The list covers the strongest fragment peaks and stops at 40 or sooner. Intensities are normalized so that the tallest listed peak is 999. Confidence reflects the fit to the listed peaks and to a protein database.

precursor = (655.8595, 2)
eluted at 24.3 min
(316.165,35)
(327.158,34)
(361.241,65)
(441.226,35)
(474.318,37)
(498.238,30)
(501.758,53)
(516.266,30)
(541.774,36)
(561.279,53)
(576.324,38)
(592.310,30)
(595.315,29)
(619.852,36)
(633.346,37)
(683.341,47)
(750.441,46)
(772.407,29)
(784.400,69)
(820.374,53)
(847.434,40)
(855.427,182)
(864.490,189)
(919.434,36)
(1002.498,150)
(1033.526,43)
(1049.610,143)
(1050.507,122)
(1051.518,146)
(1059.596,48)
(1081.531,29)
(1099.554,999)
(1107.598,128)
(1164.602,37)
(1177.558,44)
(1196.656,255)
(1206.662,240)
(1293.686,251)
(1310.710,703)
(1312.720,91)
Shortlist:
- NFK(cam)NFEITIK | medium
- (cam)-NFKNFEITIK | very low
Protein: Complement C5 (C5, P01031)
Position in protein: 242-251
Peak labels, taking the likeliest candidate:
(316.165,35) (unknown)
(327.158,34) (unknown)
(361.241,65) (y3)
(441.226,35) (unknown)
(474.318,37) (unknown)
(498.238,30) (unknown)
(501.758,53) (unknown)
(516.266,30) (unknown)
(541.774,36) (unknown)
(561.279,53) (b4)
(576.324,38) (unknown)
(592.310,30) (unknown)
(595.315,29) (unknown)
(619.852,36) (unknown)
(633.346,37) (unknown)
(683.341,47) (unknown)
(750.441,46) (y6)
(772.407,29) (unknown)
(784.400,69) (unknown)
(820.374,53) (b6-NH3)
(847.434,40) (unknown)
(855.427,182) (unknown)
(864.490,189) (y7)
(919.434,36) (unknown)
(1002.498,150) (unknown)
(1033.526,43) (b8-H2O)
(1049.610,143) (y8)
(1050.507,122) (unknown)
(1051.518,146) (b8)
(1059.596,48) (unknown)
(1081.531,29) (unknown)
(1099.554,999) (unknown)
(1107.598,128) (unknown)
(1164.602,37) (b9)
(1177.558,44) (unknown)
(1196.656,255) (y9)
(1206.662,240) (unknown)
(1293.686,251) (unknown)
(1310.710,703) (p)
(1312.720,91) (unknown)

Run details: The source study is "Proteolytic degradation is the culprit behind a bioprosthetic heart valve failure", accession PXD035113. Derived from Homo sapiens. Leaflet tissue homogenised in T-PER with protease inhibitors, acetone precipitation, urea, DTT/iodoacetamide, trypsin digestion, C18 ZipTip desalting; nanoUHPLC C18 (Bruker Fifteen column), timsTOF Pro DDA-PASEF, positive mode. Peptides were generated by digestion with trypsin.